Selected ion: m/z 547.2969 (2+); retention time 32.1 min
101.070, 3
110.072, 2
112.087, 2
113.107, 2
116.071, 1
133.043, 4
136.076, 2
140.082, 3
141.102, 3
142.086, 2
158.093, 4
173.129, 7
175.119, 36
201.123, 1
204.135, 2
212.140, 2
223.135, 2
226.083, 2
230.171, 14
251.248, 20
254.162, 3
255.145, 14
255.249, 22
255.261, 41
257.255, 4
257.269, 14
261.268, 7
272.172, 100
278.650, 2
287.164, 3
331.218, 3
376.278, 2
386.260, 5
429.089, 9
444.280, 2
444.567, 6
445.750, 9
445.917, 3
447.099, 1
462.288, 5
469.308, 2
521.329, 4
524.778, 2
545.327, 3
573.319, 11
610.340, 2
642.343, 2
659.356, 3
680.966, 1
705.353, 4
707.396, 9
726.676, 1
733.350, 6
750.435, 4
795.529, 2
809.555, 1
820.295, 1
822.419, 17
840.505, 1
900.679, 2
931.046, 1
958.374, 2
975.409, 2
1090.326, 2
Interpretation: YK[+229.1629]ADDPR, probable
Calculated mass: 1092.5767 Da
Error: +2.4 ppm
Explained intensity: 46%
Backbone bonds with an ion: 4 of 6
Peaks accounted for: 272.172: y(2); 175.119: y(1); 822.419: b(5); 255.145: y(2)-NH3; 230.171: tag ion; 707.396: b(4); 158.093: y(1)-NH3; 521.329: b(2); 659.356: int. K[+229.1629]ADD; 254.162: y(2)-H2O; 136.076: imm(Y); 112.087: imm(R-NH3)

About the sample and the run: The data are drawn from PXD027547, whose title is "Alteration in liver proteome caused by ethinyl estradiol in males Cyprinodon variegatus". Sampled organism(s): Cyprinodon variegatus. Experimental condition: run type: fraction series; material: liver; sex: male; TMT mix: 5 ethinyl estradiol 100 ng/L pools and 5 solvent control (DMSO) pools; time: 7 days exposure. Proteolysis: trypsin. Analysis was carried out on LTQ Orbitrap Elite.